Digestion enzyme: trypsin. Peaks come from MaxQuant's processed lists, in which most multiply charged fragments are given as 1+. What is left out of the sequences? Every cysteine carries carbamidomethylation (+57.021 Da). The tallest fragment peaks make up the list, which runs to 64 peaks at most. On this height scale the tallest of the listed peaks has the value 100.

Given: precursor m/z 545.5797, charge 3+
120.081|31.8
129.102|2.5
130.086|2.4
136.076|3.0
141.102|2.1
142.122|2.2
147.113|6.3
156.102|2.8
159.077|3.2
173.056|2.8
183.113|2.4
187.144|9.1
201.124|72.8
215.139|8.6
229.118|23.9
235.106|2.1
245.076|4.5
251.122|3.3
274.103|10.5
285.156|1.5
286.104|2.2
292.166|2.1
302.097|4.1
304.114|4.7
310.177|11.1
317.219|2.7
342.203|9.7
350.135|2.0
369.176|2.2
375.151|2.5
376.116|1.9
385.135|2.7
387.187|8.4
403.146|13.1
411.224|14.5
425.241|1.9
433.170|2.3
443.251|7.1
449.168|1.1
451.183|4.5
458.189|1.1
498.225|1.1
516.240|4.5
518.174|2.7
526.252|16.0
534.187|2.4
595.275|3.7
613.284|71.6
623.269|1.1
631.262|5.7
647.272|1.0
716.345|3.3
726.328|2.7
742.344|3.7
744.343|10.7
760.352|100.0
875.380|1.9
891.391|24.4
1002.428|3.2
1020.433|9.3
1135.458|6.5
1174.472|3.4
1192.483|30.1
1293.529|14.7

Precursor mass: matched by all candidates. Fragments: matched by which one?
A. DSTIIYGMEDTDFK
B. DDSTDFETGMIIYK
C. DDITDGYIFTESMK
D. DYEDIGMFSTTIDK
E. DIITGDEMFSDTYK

E, DIITGDEMFSDTYK. How many b and y ions match? 3 for A, 3 for B, 4 for C, 2 for D and 17 for E.

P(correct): 99%
Explained peaks:
* 120.081 = F immonium
* 129.102 = y1-18
* 130.086 = y1-17
* 136.076 = Y immonium
* 147.113 = y1
* 159.077 = internal-TG
* 173.056 = internal-GD
* 187.144 = internal-IT-28
* 201.124 = a2
* 215.139 = internal-IT
* 229.118 = b2
* 235.106 = internal-FS
* 245.076 = internal-DE
* 274.103 = internal-TGD
* 286.104 = internal-SDT-18
* 292.166 = y2-18
* 302.097 = internal-GDE
* 304.114 = internal-SDT
* 310.177 = y2
* 342.203 = b3
* 350.135 = internal-FSD
* 376.116 = internal-DEM
* 387.187 = internal-ITGD
* 403.146 = internal-TGDE
* 411.224 = y3
* 425.241 = b4-18
* 443.251 = b4
* 451.183 = internal-FSDT
* 526.252 = y4
* 595.275 = y5-18
* 613.284 = y5
* 647.272 = y11^2
* 716.345 = a7
* 726.328 = b7-18
* 742.344 = y6-18
* 744.343 = b7
* 760.352 = y6
* 875.380 = b8
* 891.391 = y7
* 1002.428 = y8-18
* 1020.433 = y8
* 1135.458 = y9
* 1174.472 = y10-18
* 1192.483 = y10
* 1293.529 = y11